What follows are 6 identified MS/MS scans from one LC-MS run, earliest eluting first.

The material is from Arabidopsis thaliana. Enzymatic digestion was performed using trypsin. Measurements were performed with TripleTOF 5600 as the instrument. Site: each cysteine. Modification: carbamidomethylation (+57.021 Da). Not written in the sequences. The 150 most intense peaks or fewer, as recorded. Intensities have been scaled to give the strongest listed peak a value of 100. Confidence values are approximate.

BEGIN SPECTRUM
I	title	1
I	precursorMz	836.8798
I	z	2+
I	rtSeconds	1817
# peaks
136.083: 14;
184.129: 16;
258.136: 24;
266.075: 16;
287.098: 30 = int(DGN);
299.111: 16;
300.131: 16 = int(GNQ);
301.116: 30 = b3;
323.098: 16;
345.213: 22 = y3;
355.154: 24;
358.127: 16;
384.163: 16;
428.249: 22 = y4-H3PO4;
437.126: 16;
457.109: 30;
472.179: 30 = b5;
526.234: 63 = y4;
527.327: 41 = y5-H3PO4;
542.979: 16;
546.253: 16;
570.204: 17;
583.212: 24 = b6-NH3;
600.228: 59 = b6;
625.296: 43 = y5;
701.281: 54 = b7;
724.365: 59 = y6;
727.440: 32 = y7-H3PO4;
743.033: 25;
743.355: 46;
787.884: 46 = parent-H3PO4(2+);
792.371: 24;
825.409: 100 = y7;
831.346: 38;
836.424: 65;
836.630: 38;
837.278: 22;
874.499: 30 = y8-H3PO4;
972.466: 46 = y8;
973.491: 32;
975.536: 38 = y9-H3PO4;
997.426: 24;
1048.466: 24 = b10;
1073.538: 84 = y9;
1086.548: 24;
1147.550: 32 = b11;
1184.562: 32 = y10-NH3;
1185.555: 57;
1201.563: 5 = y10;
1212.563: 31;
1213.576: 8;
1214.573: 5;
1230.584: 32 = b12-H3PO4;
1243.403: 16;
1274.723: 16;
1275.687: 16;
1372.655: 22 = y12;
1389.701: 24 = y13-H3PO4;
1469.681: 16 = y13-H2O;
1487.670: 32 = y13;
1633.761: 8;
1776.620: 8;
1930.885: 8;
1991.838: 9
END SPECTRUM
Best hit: NADGNQTFTVVT(ph)PTK
How sure: fairly confident, 85%
Competing matches: NADGNQTFTVVTPT(ph)K (doubtful, 15%)

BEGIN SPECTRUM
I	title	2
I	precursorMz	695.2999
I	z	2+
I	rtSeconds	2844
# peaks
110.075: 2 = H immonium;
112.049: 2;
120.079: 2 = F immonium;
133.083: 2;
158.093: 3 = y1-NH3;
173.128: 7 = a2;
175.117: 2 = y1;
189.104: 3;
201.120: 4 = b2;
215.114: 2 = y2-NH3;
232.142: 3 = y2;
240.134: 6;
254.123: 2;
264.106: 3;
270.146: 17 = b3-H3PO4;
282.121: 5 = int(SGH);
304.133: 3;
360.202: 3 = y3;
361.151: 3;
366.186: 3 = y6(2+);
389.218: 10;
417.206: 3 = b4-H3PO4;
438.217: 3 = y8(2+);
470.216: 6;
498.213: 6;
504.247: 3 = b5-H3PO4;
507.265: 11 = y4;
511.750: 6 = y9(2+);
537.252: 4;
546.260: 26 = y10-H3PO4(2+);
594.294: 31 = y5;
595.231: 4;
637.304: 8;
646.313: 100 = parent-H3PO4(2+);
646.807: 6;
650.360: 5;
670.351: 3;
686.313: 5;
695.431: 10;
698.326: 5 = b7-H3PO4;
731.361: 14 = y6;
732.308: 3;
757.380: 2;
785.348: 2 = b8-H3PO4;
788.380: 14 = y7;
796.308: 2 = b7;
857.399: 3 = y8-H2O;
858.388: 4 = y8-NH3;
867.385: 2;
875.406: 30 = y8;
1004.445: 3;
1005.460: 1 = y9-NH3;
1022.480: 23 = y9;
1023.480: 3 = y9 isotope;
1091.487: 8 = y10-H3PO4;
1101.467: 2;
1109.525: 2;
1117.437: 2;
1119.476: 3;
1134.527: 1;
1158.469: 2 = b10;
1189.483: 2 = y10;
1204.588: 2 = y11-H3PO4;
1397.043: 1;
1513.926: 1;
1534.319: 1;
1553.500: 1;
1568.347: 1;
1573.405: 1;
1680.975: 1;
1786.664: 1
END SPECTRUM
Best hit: SLS(ph)FSGHSFQGR
How sure: confident, 99%

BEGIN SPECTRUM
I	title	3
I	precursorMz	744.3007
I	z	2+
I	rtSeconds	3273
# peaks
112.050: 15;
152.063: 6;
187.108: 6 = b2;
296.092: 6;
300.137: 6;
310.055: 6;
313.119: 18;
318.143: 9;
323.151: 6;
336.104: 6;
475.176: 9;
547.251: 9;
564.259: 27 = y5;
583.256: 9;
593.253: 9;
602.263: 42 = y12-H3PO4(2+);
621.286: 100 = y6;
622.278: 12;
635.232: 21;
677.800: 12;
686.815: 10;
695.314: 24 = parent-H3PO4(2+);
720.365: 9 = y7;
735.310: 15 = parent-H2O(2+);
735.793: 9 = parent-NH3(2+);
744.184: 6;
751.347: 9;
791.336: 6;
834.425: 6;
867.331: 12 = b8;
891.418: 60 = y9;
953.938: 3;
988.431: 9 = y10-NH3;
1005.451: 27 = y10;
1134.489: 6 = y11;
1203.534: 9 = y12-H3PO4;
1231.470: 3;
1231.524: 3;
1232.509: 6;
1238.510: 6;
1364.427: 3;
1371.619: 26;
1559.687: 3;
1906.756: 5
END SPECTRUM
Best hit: VSS(ph)ENGNVGSDNTK
How sure: confident, 98%

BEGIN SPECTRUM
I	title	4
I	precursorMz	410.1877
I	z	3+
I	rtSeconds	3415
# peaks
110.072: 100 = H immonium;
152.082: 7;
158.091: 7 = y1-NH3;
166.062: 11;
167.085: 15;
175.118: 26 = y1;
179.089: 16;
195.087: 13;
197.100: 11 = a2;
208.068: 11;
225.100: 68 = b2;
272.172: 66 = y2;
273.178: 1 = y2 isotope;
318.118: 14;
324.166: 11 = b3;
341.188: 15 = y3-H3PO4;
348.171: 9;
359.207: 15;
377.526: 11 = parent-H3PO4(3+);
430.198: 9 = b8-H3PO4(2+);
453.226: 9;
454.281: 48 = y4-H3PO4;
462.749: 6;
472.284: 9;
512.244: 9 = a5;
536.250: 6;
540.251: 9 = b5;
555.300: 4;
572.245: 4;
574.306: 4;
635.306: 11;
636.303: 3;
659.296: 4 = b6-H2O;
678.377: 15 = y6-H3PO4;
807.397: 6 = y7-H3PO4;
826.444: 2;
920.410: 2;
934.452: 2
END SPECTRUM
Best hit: SHVESHIS(ph)PR
How sure: fairly confident, 95%
Competing matches: SHVES(ph)HISPR (doubtful, 5%)

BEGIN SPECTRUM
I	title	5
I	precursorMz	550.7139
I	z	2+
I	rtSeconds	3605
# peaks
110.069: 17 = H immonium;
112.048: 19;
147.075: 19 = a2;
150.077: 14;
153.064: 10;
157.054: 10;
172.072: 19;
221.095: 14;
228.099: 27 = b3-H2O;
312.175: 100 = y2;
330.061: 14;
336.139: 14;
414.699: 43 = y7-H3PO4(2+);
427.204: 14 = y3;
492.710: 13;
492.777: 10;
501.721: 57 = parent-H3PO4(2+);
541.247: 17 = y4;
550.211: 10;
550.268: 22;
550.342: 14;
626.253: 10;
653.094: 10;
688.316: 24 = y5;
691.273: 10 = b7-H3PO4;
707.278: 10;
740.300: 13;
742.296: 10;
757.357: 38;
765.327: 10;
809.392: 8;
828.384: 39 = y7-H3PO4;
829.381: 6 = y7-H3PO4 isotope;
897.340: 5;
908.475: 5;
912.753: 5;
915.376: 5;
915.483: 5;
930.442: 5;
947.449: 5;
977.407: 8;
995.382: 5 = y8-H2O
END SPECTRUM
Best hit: SSAS(ph)FNDHR
How sure: fairly confident, 90%

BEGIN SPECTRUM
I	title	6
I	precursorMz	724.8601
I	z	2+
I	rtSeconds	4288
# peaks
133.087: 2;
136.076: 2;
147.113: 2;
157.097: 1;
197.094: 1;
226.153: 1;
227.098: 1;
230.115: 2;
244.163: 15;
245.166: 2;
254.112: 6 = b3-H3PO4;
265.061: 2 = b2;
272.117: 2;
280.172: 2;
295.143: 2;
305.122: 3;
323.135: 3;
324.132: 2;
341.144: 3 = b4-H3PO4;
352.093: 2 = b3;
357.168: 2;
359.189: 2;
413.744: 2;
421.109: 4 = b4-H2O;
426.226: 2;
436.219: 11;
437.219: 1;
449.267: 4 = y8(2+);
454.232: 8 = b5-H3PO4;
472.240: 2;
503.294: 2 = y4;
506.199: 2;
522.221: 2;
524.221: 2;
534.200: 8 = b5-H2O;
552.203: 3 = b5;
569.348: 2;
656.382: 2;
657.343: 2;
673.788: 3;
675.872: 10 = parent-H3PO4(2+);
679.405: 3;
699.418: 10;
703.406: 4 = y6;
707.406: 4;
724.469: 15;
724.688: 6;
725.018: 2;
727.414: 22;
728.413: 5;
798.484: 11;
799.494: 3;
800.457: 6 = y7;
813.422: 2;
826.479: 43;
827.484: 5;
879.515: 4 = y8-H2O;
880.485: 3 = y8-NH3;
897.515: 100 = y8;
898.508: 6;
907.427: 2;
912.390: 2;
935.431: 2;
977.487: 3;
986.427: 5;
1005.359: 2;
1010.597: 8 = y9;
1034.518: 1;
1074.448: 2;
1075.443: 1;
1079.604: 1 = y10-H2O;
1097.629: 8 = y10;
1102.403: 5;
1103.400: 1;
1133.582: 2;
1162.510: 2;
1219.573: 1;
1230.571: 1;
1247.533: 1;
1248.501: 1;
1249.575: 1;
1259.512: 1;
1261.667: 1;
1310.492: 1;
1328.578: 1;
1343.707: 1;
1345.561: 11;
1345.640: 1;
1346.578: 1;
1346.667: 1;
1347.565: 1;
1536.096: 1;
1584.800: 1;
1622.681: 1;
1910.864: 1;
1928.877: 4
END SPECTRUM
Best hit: S(ph)PSSLPPSLSLQR
How sure: fairly confident, 95%
Competing matches: SPS(ph)SLPPSLSLQR (doubtful, 5%)